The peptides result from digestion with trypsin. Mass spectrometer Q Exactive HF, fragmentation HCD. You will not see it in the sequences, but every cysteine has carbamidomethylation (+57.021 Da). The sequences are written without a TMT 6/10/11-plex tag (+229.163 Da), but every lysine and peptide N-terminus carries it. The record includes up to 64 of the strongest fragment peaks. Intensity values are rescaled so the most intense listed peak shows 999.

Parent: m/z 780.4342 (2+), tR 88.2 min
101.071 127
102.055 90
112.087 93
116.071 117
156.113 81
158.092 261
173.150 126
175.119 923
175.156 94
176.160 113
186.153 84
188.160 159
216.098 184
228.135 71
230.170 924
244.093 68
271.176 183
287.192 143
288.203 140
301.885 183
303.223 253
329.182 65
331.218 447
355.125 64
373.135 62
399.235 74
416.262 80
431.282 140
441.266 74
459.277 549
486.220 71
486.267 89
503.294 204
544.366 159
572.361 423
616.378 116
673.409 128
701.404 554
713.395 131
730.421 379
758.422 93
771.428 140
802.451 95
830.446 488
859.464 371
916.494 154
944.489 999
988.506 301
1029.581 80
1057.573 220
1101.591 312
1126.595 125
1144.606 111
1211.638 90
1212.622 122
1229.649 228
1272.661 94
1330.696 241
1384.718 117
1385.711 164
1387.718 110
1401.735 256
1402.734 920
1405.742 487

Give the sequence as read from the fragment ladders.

Precursor record: m/z 780.4342 | charge 2+ | neutral mass 1558.854 Da.

Here is the y series, read from the C-terminus and starting from water plus a proton (19.018):
y1 175.119: +156.101 = R
y2 288.203: +113.084 = L/I
y3 416.262: +128.059 = Q
y4 503.294: +87.032 = S
y5 616.378: +113.084 = L/I
y6 730.421: +114.043 = N
y7 859.464: +129.043 = E
y8 988.506: +129.042 = E
y9 1101.591: +113.085 = L/I
y10 1229.649: +128.058 = Q
Last y ion to whole peptide (MH+): 330.21 = T with the terminal +229.16

b-ion series, N-terminus onward, starting at 1.007 (a proton):
b1 331.218: +330.211 = T with the terminal +229.16
b2 459.277: +128.059 = Q
b3 572.361: +113.084 = L/I
b4 701.404: +129.043 = E
b5 830.446: +129.042 = E
b6 944.489: +114.043 = N
b7 1057.573: +113.084 = L/I
b8 1144.606: +87.033 = S
b9 1272.661: +128.055 = Q
Between the last b ion and the whole peptide (MH+ - H2O): 269.19 = maybe L/I + R; order not shown

Peptide: TQLEENISQLR | calculated mass: 1558.852 Da. Caveat: nothing in these steps tells L from I.

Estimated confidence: firm
Fragment ions: immonium Q 101.07, immonium E 102.06, immonium R-NH3 112.09, y1-NH3 158.09, y1 175.12, int SQ 216.10, int NI 228.14, intact tag 230.17, int EN 244.09, y2-NH3 271.18, y2 288.20, a1 303.22, int ISQ 329.18, b1 331.22, int EEN-H2O 355.13, int EEN 373.14, y3-NH3 399.24, y3 416.26, a2 431.28, b2-H2O 441.27, b2 459.28, int LEEN 486.22, y4-NH3 486.27, y4 503.29, a3 544.37, b3 572.36, y5 616.38, a4 673.41, b4 701.40, y6-NH3 713.40, y6 730.42, precursor-H2O++ 771.43, a5 802.45, b5 830.45, y7 859.46, a6 916.49, b6 944.49, y8 988.51, a7 1029.58, b7 1057.57, y9 1101.59, b8-H2O 1126.60, b8 1144.61, y10-H2O 1211.64, y10-NH3 1212.62, y10 1229.65, b9 1272.66